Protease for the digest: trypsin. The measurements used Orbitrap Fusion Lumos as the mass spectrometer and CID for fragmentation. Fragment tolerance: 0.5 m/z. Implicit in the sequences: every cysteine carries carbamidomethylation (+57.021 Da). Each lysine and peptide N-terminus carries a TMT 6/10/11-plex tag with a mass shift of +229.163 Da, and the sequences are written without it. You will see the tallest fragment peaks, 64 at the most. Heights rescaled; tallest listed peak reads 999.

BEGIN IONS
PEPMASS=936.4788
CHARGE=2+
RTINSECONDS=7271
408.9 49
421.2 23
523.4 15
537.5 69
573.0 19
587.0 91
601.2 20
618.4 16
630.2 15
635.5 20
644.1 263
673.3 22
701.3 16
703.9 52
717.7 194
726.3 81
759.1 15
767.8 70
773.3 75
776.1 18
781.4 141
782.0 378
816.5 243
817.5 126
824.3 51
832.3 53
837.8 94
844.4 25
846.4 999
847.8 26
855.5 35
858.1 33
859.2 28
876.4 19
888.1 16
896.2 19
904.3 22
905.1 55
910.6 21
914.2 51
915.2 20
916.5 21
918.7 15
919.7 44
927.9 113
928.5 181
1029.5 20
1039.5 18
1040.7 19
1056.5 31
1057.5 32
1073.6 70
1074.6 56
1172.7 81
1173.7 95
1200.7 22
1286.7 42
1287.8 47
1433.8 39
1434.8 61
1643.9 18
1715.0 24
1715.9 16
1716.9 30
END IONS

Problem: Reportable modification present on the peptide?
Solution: No, none.

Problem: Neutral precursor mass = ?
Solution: 1870.943 Da, i.e. (m/z − 1.00728) × 2.

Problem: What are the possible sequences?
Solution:
1) NKDQEVNFQEY 0.99

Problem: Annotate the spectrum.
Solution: 421.2: y3-H2O, 587.0: b6(2+), 644.1: b7(2+), 717.7: b8(2+), 781.4: y6-H2O or b9(2+), 816.5: b3, 817.5: b3 13C, 846.4: b10(2+), 910.6: y7-H2O, 916.5: a4, 928.5: y7, 1073.6: b5, 1074.6: b5 13C, 1172.7: b6, 1286.7: b7, 1433.8: b8

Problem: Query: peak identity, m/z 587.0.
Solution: You are looking at b6(2+) at m/z 587.0, which corresponds to the first 6 residues (NKDQEV), charge 2+.

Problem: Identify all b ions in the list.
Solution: b3, b5, b6, b7, b8 and b10.

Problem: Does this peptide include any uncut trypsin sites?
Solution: Missed cleavages: 1; C-terminal to K2.

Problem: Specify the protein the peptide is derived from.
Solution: Protein S100-A6 (S100a6, P05964), residues 63 to 73.